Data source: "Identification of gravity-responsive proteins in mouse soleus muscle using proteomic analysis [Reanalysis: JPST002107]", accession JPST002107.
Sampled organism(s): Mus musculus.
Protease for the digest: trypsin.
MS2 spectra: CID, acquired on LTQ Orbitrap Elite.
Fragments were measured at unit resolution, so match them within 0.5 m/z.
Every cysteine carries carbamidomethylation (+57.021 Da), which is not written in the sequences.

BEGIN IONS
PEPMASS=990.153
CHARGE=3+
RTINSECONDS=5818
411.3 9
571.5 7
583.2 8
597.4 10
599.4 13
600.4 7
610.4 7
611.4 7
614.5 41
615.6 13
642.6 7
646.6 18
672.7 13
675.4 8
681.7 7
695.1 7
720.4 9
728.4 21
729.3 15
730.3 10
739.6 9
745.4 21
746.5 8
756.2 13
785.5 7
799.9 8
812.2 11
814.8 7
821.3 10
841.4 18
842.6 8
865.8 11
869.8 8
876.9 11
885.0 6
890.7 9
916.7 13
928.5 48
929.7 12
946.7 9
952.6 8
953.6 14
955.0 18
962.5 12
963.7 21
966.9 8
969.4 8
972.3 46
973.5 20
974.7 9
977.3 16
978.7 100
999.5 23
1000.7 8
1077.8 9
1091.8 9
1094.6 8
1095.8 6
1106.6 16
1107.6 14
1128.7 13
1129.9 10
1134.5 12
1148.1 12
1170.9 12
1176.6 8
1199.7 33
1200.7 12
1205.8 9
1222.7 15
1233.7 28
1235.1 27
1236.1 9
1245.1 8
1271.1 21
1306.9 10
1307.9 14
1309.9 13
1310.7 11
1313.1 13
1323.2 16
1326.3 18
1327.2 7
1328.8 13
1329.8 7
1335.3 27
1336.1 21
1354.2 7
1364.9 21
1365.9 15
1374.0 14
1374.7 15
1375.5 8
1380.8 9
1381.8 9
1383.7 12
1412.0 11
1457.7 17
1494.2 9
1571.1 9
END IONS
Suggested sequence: unidentified